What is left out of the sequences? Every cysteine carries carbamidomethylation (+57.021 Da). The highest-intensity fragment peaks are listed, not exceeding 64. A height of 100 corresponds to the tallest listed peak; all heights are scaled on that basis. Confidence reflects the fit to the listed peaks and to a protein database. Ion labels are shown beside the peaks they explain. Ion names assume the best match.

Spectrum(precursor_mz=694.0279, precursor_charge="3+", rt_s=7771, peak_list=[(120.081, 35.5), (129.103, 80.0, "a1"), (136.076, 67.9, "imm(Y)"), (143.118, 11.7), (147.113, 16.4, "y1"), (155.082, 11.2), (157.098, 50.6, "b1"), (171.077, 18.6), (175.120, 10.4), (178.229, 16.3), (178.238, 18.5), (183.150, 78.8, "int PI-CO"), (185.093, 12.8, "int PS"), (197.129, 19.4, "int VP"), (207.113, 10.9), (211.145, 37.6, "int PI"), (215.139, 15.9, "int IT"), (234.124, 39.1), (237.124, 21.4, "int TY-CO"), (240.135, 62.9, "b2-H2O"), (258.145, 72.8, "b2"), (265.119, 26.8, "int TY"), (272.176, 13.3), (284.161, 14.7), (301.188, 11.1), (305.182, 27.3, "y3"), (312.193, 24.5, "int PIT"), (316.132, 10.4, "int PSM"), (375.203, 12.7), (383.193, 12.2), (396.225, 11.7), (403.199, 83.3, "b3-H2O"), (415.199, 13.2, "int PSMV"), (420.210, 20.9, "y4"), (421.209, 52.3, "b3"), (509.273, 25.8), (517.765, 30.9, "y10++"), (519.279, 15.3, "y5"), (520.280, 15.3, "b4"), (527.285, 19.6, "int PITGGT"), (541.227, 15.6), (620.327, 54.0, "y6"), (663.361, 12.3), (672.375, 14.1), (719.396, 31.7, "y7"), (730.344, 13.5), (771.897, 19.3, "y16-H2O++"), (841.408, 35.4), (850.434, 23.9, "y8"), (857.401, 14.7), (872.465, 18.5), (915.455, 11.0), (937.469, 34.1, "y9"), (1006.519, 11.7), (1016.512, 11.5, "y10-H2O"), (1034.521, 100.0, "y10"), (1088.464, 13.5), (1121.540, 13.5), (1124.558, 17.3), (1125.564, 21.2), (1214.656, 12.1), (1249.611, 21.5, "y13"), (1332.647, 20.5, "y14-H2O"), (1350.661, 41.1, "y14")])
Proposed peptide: (+43.01)-ITYVPITGGTPSMVTVDGTK (probable, 90%)
Modifications: carbamylation on the N-terminus; Elemental formula: C91H150N22O31S; Precursor mass error: +2.9 ppm; Bonds covered: 15 of 19; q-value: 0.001; Protein match: Tenascin (TNC, P24821); Location: 1742-1761

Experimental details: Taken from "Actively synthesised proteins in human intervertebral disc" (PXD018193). Sample source (organism): Homo sapiens. The sample: material: annulus fibrosus; clinical group: adolescent idiopathic scoliosis (young, non-degenerated); treatment: ex vivo explant culture with heavy arginine and lysine in hypoxia (1% oxygen); time: 7 days; medium: arginine- and lysine-free alpha-MEM with 10% dialysed FBS, Arg6 and Lys4. Protease: trypsin. Spectra from Orbitrap Fusion Lumos, fragmentation method HCD.